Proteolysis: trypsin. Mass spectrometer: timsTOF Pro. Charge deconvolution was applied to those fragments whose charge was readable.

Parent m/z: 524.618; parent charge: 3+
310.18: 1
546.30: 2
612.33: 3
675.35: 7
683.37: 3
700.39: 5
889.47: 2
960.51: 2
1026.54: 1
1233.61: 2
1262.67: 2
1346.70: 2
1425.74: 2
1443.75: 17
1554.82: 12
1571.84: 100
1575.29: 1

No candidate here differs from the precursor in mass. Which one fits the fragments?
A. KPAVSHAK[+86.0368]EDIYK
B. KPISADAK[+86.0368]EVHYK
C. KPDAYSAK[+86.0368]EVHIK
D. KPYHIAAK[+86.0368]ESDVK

Final answer: B, KPISADAK[+86.0368]EVHYK. Ion matches (b and y): 5 for A, 13 for B, 3 for C and 3 for D.

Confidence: 0.90
What each peak is: prec = 1571.84; y12 = 1443.75; y5 = 675.35; b6 = 612.33; b7 = 683.37; y10 = 1233.61; y7 = 960.51; b11 = 1262.67; y4 = 546.30; b12 = 1425.74; y11 = 1346.70; y6 = 889.47; b9 = 1026.54; y2 = 310.18